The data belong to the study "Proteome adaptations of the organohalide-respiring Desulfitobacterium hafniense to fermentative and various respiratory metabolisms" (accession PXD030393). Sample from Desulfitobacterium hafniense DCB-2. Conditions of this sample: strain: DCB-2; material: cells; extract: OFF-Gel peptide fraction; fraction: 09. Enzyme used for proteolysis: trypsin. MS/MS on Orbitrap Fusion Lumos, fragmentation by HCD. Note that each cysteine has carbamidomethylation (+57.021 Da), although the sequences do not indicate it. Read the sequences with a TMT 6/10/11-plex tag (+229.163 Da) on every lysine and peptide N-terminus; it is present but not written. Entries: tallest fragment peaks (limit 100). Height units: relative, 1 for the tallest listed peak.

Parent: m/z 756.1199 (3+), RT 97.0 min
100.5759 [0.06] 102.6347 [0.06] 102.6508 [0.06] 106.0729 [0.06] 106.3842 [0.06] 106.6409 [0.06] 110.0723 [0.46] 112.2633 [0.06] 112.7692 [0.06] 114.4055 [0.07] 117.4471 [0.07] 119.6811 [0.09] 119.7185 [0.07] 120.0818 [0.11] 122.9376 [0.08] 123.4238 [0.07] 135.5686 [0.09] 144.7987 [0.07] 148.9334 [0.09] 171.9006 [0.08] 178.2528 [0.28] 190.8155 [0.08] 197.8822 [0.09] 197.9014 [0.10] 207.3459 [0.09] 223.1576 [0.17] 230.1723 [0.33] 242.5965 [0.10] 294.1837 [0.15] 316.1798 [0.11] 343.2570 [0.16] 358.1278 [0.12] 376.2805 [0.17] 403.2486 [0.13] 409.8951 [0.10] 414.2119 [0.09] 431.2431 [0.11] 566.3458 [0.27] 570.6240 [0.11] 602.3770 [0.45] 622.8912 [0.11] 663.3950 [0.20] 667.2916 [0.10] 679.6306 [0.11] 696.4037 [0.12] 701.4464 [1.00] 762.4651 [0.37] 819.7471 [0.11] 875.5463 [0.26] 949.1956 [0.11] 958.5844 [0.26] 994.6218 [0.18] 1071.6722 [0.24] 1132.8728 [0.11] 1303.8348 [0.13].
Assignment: LSTAVPPVHLM[Oxidation]IVGTEK, high, 99%
Backbone bonds with an ion: 10 of 16 | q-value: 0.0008 | Stretches of unproven order: S2-A4, P6-V8, G14-E16
Peak identities: imm(H) at 110.0723 | cleaved tag at 230.1723 | int. VPP at 294.1837 | b1 at 343.2570 | y1 at 376.2805 | int. PPVH at 431.2431 | b9++ at 566.3458 | b4 at 602.3770 | b10++ at 622.8912 | y4 at 663.3950 | b11++ at 696.4037 | b5 at 701.4464 | y5 at 762.4651 | y6 at 875.5463 | y7-CH4SO at 958.5844 | b8 at 994.6218 | y8-CH4SO at 1071.6722